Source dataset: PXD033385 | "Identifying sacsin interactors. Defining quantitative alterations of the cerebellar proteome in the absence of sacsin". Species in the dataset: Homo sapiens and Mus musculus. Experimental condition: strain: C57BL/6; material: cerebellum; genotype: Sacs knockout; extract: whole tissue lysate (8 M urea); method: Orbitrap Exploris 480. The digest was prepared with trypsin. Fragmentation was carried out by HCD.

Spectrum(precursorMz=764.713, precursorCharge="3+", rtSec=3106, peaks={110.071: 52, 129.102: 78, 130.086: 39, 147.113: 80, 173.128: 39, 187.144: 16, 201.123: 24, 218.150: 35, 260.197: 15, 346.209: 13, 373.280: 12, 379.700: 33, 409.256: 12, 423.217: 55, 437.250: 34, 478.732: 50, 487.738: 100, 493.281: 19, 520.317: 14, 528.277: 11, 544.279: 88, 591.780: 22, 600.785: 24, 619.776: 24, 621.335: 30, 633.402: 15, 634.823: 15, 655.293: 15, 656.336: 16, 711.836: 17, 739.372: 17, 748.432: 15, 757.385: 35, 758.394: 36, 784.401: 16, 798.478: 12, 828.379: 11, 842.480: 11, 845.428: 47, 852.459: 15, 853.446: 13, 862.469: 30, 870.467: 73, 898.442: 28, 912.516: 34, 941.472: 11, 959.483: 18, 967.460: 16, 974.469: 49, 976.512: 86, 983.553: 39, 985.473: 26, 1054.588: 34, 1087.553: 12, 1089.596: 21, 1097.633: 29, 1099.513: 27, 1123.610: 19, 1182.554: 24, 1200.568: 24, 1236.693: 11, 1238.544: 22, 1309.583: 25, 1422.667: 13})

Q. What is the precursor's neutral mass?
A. Mass (neutral) 2291.117 Da, computed as (m/z − 1.00728) × 3.

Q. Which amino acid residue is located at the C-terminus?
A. Lysine (K).

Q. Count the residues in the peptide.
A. Its length is 20 residues.

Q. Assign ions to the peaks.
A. 110.071 = immonium H, 129.102 = y1-H2O+, 130.086 = y1-NH3+, 147.113 = y1+, 201.123 = y2-NH3+, 218.150 = y2+, 346.209 = y3+, 379.700 = y6++, 423.217 = y7++, 478.732 = y8-H2O++, 487.738 = y8++, 493.281 = y4+, 528.277 = b5+, 544.279 = y9++, 619.776 = y10++, 621.335 = y5+, 655.293 = y11++, 656.336 = b6+, 711.836 = y12++, 739.372 = b7-H2O+, 757.385 = b7+, 758.394 = y6+, 845.428 = y7+, 852.459 = b8-H2O+, 853.446 = b8-NH3+, 870.467 = b8+, 974.469 = y8+, 983.553 = b9+, 1054.588 = b10+, 1087.553 = y9+, 1238.544 = y10+, 1309.583 = y11+, 1422.667 = y12+

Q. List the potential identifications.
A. KVDGQQTIIAC[+47.9847]IESHQFQAK (prob. 0.90)